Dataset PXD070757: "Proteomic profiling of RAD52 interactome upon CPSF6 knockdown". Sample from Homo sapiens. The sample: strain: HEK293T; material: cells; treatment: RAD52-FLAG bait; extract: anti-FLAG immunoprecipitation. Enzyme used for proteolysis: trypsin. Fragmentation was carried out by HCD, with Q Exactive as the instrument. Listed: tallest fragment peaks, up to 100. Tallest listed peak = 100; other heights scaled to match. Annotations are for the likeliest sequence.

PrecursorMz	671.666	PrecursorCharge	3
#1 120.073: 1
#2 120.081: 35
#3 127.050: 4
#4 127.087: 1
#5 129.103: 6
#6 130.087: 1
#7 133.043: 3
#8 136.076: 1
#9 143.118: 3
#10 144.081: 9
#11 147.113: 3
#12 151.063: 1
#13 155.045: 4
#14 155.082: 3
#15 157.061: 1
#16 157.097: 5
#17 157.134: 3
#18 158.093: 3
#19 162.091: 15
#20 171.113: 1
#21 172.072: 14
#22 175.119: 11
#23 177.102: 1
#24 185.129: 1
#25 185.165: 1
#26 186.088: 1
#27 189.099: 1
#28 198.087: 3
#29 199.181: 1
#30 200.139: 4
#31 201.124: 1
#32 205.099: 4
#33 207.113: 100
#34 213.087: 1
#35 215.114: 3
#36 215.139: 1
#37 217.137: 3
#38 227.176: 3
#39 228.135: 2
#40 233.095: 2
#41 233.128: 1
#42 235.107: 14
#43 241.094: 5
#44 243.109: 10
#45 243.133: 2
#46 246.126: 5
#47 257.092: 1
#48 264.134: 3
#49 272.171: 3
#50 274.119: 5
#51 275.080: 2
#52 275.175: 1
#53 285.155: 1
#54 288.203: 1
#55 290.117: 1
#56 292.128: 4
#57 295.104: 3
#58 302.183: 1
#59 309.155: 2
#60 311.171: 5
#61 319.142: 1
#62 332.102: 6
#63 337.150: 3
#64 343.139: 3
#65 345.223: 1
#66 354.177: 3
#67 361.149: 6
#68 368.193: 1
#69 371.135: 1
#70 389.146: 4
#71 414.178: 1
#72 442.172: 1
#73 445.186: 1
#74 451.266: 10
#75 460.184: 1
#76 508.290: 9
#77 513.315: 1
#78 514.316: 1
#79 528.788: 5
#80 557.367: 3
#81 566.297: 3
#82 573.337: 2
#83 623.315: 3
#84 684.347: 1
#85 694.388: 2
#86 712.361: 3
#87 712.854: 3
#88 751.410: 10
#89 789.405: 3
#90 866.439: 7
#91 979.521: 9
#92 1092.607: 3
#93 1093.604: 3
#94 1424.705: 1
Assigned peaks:
- 175.119: y1+ +R
- 288.203: y2+ +L
- 451.266: y3+ +Y
- 623.315: y4+ +D[+57.0215]
- 751.410: y5+ +K
- 866.439: y6+ +D
- 979.521: y7+ +L
- 1092.607: y8+ +I
- 235.107: b2+ +SF
- 292.128: b3+ +G
- 158.093: y1-NH3+
- 274.119: b3-H2O+
- 389.146: b4-NH3+
- 460.184: b5-NH3+
- 207.113: a2+
- 264.134: a3+
- 143.118: internal-LG-CO
- 157.134: internal-AL-CO
- 171.113: internal-LG
- 172.072: internal-GN
- 177.102: internal-FG-CO
- 185.129: internal-AL
- 186.088: internal-NA
- 199.181: internal-IL-CO
- 205.099: internal-FG
- 227.176: internal-IL
- 243.109: internal-GNA
- 275.080: internal-NC[+57.0215]
- 285.155: internal-LGN
- 319.142: internal-FGN
- 332.102: internal-GNC[+57.0215]
- 445.186: internal-LGNC[+57.0215]
- 120.081: imm. F
- 133.043: imm. C(cam)
- 136.076: imm. Y
- 1093.604: y8+ isotope
Shortlist:
- SFGNALGNC[+57.0215]ILDKD[+57.0215]YLR | low
- SFGNALGNC[+57.0215]ILDK[+57.0215]DYLR | very low
- SFGNALGNC[+57.0215]ILD[+57.0215]KDYLR | very low
These differ only in where the modification sits.